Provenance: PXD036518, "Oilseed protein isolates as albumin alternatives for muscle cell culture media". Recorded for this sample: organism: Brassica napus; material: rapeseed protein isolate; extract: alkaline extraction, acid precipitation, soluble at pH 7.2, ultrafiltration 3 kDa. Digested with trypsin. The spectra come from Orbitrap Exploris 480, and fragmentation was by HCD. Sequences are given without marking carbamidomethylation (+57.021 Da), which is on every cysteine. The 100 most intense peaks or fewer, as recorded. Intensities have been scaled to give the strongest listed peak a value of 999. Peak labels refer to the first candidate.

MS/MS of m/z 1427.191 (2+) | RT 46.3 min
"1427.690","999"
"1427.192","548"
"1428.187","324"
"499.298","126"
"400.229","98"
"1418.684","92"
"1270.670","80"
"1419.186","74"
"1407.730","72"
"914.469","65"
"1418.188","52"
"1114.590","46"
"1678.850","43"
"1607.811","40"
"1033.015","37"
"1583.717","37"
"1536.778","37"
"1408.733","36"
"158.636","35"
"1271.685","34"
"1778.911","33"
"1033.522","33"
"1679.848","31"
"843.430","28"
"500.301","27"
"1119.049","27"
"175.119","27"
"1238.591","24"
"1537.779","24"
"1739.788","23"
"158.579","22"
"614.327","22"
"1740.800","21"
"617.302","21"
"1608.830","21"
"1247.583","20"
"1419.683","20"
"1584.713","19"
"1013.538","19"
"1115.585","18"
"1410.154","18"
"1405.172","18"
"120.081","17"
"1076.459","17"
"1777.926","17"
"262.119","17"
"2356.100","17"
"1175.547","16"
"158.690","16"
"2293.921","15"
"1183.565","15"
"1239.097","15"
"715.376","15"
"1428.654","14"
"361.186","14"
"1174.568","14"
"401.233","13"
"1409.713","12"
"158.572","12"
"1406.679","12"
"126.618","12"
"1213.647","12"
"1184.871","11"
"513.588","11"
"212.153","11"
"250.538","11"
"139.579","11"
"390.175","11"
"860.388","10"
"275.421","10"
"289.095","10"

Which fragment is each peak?
y1 = 175.119; y4 = 400.229; y5 = 499.298; y6 = 614.327; y7 = 715.376; y8 = 843.430; y9 = 914.469; y10 = 1013.538; y11 = 1114.590; y12 = 1213.647; y13 = 1270.670; y14 = 1407.730; y15 = 1536.778; y16 = 1607.811; y17 = 1678.850; y18 = 1777.926; y21 2+ = 1033.015; y23 2+ = 1119.049; b3 = 262.119; b4 = 361.186; b6 = 617.302; b9 = 860.388; b11 = 1076.459; b12 = 1175.547; b16 = 1583.717; b18 = 1739.788; y24-NH3 2+ = 1174.568; y25-NH3 2+ = 1238.591; p-H2O 2+ = 1418.188; p 2+ = 1427.192; imm(F) = 120.081; y4 13C = 401.233; y5 13C = 500.301; y21 2+ 13C = 1033.522; y11 13C = 1115.585; y25-NH3 2+ 13C = 1239.097; y14 13C = 1408.733; p-H2O 2+ 13C = 1418.684; p-H2O 2+ 13C2 = 1419.186; p-H2O 2+ 13C3 = 1419.683; p 2+ 13C = 1427.690; p 2+ 13C2 = 1428.187; y15 13C = 1537.779; b16 13C = 1584.713; y17 13C = 1679.848; b18 13C = 1740.800

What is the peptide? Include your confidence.
#1 GGFVQQGDATDVAAEHGVTVAQTDVPGAR - 99%

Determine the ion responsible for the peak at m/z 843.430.
Peak m/z 843.430 -> y8: the last 8 residues (QTDVPGAR), charge 1+.

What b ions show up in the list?
b3, b4, b6, b9, b11, b12, b16 and b18.

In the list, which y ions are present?
y1, y4, y5, y6, y7, y8, y9, y10, y11, y12, y13, y14, y15, y16, y17, y18, y21 and y23.

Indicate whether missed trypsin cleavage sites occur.
No.